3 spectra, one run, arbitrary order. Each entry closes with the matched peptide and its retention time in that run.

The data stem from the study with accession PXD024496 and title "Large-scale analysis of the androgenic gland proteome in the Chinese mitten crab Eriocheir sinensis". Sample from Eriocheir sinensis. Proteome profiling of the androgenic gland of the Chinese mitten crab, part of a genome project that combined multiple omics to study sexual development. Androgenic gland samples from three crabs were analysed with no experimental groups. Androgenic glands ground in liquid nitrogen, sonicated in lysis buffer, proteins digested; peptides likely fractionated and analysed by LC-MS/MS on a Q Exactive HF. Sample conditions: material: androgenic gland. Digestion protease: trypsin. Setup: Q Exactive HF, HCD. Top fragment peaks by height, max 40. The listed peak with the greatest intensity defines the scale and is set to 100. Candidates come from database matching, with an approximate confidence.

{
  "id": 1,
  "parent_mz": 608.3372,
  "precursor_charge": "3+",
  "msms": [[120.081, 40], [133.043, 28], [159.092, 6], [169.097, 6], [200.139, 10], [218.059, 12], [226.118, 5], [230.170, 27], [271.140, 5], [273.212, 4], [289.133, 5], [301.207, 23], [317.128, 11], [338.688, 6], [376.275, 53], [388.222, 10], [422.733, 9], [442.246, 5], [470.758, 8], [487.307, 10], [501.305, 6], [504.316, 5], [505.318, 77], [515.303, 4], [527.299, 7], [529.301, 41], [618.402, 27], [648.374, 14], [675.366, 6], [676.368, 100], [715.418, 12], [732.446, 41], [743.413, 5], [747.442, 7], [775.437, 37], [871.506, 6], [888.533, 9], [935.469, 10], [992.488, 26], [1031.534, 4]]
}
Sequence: (+229.16)-APMFVC(+57.02)GVNLEK(+229.16) (99%)
Peak annotations:
b4	676.37
y2	505.32
y1	376.28
b3	529.30
y4	732.45
imm F	120.08
b5	775.44
imm C(cam)	133.04
whole tag	230.17
y3	618.40
b7	992.49
b1	301.21
a4	648.37
y4-NH3	715.42
internal C(+57.02)G	218.06
internal VC(+57.02)G	317.13
b6	935.47
y2-H2O	487.31
y6	888.53
a5	747.44
y6-NH3	871.51
a3	501.31
internal GVN	271.14
a1	273.21
y7-NH3	1031.53
tR = 48.9 min

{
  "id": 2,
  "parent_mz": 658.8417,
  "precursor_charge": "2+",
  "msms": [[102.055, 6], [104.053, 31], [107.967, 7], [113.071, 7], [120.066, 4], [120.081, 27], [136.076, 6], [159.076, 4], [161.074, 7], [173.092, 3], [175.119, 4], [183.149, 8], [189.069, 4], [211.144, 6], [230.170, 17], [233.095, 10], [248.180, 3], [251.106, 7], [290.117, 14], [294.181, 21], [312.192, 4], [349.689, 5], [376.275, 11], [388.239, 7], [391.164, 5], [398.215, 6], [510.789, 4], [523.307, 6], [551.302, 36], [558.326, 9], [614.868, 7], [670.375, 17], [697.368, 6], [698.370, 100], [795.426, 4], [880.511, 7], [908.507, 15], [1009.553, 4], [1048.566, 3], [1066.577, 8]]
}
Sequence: (+229.16)-GTYFPLTGMT (99%)
Peak annotations:
b4	698.37
b3	551.30
imm M	104.05
imm F	120.08
internal PLT-H2O	294.18
a4	670.38
whole tag	230.17
b6	908.51
y3-H2O	290.12
y2-H2O	233.10
internal PL-CO	183.15
b8	1066.58
internal GM-CO	161.07
y2	251.11
b2	388.24
a6	880.51
internal PL	211.14
a3	523.31
y1-H2O	102.06
imm Y	136.08
y4-H2O	391.16
internal PLT	312.19
internal GM	189.07
internal TG	159.08
b5	795.43
y1	120.07
b7	1009.55
b8-H2O	1048.57
tR = 52.6 min

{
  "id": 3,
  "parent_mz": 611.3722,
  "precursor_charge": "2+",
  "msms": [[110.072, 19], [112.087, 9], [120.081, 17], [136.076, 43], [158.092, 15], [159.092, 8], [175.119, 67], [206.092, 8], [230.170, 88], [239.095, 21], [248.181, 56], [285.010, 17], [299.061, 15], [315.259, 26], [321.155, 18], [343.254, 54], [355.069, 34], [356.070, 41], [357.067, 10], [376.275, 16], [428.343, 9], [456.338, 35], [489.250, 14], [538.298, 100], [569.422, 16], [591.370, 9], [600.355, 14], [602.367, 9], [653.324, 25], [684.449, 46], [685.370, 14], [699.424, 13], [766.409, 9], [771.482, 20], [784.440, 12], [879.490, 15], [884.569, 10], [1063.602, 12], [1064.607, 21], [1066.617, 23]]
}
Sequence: (+229.16)-LIIN(+0.98)SLYR (99%)
Peak annotations:
y4	538.30
whole tag	230.17
y1	175.12
b1	343.25
b4	684.45
imm Y	136.08
b2	456.34
a1	315.26
y5	653.32
b5	771.48
y2-NH3	321.16
b3	569.42
y1-NH3	158.09
y7	879.49
b6	884.57
a2	428.34
y6	766.41
parent-H2O++	602.37
imm R-NH3	112.09
tR = 46.7 min